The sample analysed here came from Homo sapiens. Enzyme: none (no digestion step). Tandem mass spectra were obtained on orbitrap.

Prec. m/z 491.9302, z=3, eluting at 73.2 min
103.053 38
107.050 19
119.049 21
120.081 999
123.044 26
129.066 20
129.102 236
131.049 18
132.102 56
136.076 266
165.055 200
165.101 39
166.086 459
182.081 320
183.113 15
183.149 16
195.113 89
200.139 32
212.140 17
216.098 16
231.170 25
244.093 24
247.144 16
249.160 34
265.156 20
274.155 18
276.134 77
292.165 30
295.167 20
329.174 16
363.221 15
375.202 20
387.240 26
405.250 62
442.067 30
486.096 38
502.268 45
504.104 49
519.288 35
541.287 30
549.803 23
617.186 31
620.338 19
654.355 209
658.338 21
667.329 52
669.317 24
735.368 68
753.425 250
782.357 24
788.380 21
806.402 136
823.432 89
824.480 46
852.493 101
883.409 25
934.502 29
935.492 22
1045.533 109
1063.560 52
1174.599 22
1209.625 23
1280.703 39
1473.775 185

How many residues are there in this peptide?
Number of residues: 12.

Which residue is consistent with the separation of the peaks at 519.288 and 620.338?
gap=101.050; residue=threonine (T); residue mass=101.048

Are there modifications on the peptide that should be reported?
None to report.

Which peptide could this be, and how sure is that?
KYINTDAKFQVF
How sure: near certain, 99%
Could also be: n/a

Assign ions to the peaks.
120.081 is immonium F, 166.086 is y1, 136.076 is immonium Y, 1473.775 is parent, 806.402 is b7, 276.134 is internal FQ, 735.368 is b6, 405.250 is b3, 1063.560 is b9-H2O, 502.268 is b4-NH3, 519.288 is b4, 200.139 is internal AK, 292.165 is b2, 541.287 is b9++, 934.502 is b8, 387.240 is b3-H2O, 1209.625 is b10, 265.156 is y2, 375.202 is y3-H2O, 620.338 is b5, 274.155 is b2-H2O, 247.144 is y2-H2O, 216.098 is internal NT